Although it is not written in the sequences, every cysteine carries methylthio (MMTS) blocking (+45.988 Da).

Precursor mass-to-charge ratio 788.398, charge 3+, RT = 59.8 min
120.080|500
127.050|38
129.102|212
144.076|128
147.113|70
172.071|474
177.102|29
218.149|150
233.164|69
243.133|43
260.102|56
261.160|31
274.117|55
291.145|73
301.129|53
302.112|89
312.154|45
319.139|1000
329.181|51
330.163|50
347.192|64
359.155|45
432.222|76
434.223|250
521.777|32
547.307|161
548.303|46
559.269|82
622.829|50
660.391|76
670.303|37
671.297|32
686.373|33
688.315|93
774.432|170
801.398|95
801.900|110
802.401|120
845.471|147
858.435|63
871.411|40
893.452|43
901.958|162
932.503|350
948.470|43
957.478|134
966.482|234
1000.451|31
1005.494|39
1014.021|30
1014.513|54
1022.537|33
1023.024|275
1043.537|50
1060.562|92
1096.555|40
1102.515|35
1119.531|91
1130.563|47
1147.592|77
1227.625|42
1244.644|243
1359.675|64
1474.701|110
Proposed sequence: NGFIQ[Deamidated]SLKDDPSQSANLLSEAK [0.99]
PTMs: deamidation on Q5 | Chemical formula: C101H163N27O38 | Calculated mass: 2362.1652 Da | Matched intensity: 88% | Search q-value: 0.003 | Stretches of unproven order: N1-G2
Fragment assignments: 147.113 -> y1 | 218.149 -> y2 | 347.192 -> y3 | 434.223 -> y4 | 547.307 -> y5 | 660.391 -> y6 | 774.432 -> y7 | 845.471 -> y8 | 932.503 -> y9 | 1060.562 -> y10 | 1147.592 -> y11 | 1244.644 -> y12 | 622.829 -> y12^2 | 1359.675 -> y13 | 1474.701 -> y14 | 801.900 -> y15^2 | 858.435 -> y16^2 | 901.958 -> y17^2 | 966.482 -> y18^2 | 1023.024 -> y19^2 | 1096.555 -> y20^2 | 172.071 -> b2 | 319.139 -> b3 | 432.222 -> b4 | 1119.531 -> b10 | 129.102 -> y1-H2O | 329.181 -> y3-H2O | 330.163 -> y3-NH3 | 1043.537 -> y10-NH3 | 521.777 -> y10-H2O^2 | 1130.563 -> y11-NH3 | 1227.625 -> y12-NH3 | 893.452 -> y17-NH3^2 | 957.478 -> y18-H2O^2 | 1014.021 -> y19-H2O^2 | 1014.513 -> y19-NH3^2 | 301.129 -> b3-H2O | 302.112 -> b3-NH3 | 144.076 -> a2 | 291.145 -> a3 | 233.164 -> internal-FI-CO | 243.133 -> internal-IQ[Deamidated] | 261.160 -> internal-FI | 359.155 -> internal-KDD | 120.080 -> imm F | 802.401 -> y15^2+i

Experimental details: The peptides come from proteins digested with trypsin. The spectra were recorded with HCD fragmentation.